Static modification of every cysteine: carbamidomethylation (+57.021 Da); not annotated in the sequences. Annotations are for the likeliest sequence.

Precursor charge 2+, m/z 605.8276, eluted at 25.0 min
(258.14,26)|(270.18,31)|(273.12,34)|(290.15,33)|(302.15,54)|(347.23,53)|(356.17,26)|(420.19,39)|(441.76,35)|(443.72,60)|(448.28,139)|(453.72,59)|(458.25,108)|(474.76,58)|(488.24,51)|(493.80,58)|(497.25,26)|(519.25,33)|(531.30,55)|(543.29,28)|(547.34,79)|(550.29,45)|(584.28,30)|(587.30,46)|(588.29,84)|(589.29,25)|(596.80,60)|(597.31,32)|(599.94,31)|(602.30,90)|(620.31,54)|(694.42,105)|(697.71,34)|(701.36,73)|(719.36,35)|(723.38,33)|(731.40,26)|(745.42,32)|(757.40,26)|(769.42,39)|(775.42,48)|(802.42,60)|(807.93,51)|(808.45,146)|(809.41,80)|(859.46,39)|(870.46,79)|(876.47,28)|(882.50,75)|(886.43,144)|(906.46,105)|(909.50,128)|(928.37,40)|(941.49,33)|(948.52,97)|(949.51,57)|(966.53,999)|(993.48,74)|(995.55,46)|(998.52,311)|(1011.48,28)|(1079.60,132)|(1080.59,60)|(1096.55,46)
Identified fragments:
273.12,int. GTN
302.15,b(3)
347.23,y(3)
420.19,int. GTNF
448.28,y(4)
474.76,y(9)-H2O(2+)
531.30,y(10)-H2O(2+)
547.34,y(5)
597.31,prec-NH3(2+)
694.42,y(6)
808.45,y(7)
909.50,y(8)
948.52,y(9)-H2O
949.51,y(9)-NH3
966.53,y(9)
1079.60,y(10)
Putative peptide: MIGTNFVTVTK (secure)
Modifications: none
Formula: C54H91N13O16S
Calculated mass: 1209.6427 Da
Precursor mass error: -1.7 ppm
Intensity explained: 45%
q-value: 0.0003
From protein: NifU family protein (MXAN_6021, Q1CZL7)
Precursor neutral mass: 1209.641 Da
Residues whose order the peaks leave open: V9-K11

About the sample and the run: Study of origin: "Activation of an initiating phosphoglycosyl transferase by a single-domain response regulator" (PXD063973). Material from Myxococcus xanthus DK 1622 was analysed. Sample conditions: strain: DK1622 background; material: cells. For digestion, trypsin was used. Mass spectrometer Orbitrap Exploris 480, fragmentation HCD.